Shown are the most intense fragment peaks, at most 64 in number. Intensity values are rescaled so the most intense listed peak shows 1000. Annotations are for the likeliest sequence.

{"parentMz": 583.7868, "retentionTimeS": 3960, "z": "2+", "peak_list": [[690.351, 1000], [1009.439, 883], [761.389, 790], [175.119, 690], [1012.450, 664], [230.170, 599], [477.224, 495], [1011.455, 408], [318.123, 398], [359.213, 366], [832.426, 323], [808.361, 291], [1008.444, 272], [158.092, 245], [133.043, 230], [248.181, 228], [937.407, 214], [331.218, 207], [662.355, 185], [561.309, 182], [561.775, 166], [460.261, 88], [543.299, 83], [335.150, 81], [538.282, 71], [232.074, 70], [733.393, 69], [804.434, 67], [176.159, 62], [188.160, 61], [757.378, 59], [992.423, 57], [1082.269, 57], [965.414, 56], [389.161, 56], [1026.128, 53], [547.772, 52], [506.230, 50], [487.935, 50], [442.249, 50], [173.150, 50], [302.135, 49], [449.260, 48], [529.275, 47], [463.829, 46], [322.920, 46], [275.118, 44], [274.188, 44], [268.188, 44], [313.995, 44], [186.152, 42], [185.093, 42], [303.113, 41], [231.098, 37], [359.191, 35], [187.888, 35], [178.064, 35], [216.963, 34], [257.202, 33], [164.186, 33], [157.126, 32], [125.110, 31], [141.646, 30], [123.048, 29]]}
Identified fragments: 175.119 [y1 +R], 335.150 [y2 +C(cam)], 477.224 [y4 +AA], 808.361 [y7 +TTE], 359.213 [b1 +(tmt)-E], 460.261 [b2 +T], 561.309 [b3 +T], 690.351 [b4 +E], 761.389 [b5 +A], 832.426 [b6 +A], 158.092 [y1-NH3], 318.123 [y2-NH3], 389.161 [y3-NH3], 442.249 [b2-H2O], 543.299 [b3-H2O], 331.218 [a1], 662.355 [a4], 733.393 [a5], 804.434 [a6], 231.098 [internal TE], 232.074 [internal AC(cam)], 302.135 [internal TEA], 303.113 [internal AAC(cam)], 133.043 [immonium C(cam)], 230.170 [cleaved tag]
Best candidate: (tmt)-ETTEAAC(cam)R
Reliability: 0.99
PTMs: a TMT 6/10/11-plex tag on the N-terminus and carbamidomethylation on C7; Calculated mass: 1165.5600 Da; Matched intensity: 61%; Bond coverage: 7 of 7; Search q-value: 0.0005; Precursor neutral mass: 1165.559 Da; Order not fixed by the main ion series: none

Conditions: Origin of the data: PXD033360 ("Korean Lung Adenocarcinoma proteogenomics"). The origin of the sample is Homo sapiens. Sample details: material: lung tissue; clinical group: never-smoker lung adenocarcinoma without EGFR or ALK alteration; extract: tryptic peptides, high-pH reversed-phase fraction, global proteome; fraction: 1. Proteins were cut into peptides with trypsin. Tandem mass spectra were obtained on Q Exactive by means of HCD fragmentation.